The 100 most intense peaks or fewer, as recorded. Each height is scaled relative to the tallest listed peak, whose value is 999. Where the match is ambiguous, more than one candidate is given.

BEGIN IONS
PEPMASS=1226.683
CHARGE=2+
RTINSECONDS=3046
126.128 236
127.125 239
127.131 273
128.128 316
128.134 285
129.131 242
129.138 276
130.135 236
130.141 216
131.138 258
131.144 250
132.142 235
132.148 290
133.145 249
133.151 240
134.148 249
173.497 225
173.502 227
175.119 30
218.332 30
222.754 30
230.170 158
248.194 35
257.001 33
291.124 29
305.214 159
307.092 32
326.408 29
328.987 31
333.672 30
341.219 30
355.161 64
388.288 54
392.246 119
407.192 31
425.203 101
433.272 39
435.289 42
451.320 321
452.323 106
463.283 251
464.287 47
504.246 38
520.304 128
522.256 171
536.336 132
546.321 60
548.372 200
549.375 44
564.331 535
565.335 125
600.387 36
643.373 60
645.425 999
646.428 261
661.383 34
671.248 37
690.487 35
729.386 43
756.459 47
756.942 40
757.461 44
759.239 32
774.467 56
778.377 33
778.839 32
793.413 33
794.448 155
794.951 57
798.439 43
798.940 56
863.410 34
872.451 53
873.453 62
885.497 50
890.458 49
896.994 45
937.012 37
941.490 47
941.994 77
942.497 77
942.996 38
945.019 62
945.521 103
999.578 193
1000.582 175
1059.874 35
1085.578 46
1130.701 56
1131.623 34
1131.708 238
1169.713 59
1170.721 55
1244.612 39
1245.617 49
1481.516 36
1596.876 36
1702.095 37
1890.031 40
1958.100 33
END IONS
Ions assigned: 451.32 y1, 548.37 y2, 645.43 y3, 774.47 y4, 999.58 y6, 945.02 y15^2, 392.25 b1, 463.28 b2, 564.33 b3, 661.38 b4, 1085.58 b8, 756.46 y4-H2O, 885.50 y5-NH3, 546.32 b3-H2O, 643.37 b4-H2O, 435.29 a2, 536.34 a3, 355.16 internal PQE, 425.20 internal PPTE, 522.26 internal PPPTE, 305.21 cleaved tag, 126.13 reporter ion, 127.13 reporter ion, 127.13 reporter ion, 128.13 reporter ion, 128.13 reporter ion, 129.13 reporter ion, 129.14 reporter ion, 130.14 reporter ion, 130.14 reporter ion, 131.14 reporter ion, 131.14 reporter ion, 132.14 reporter ion, 132.15 reporter ion, 133.15 reporter ion, 133.15 reporter ion, 134.15 reporter ion, 452.32 y1+i, 464.29 b2+i, 549.38 y2+i, 565.34 b3+i, 646.43 y3+i, 757.46 y4-H2O+i, 945.52 y15^2+i, 1000.58 y6+i
Ranked matches:
1) (tmtpro)-SATPPPTEPASLPQEPPK(tmtpro) [firm]
Matched intensity: 74%
Bonds covered: 10 of 17
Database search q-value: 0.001
Protein: G3BP stress granule assembly factor 2 (G3bp2, A0ABK0L449)
Residues: 242-259
Order not fixed by the main ion series: P5-E8, P9-L12, P13-Q14

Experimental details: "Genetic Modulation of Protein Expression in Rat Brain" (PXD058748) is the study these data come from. The sample material stems from Rattus norvegicus. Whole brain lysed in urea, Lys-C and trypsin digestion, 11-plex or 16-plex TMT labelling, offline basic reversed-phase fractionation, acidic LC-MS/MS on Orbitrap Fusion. The sample: material: whole brain. Protein digestion was performed with trypsin. Mass spectrometer Orbitrap Fusion, fragmentation HCD.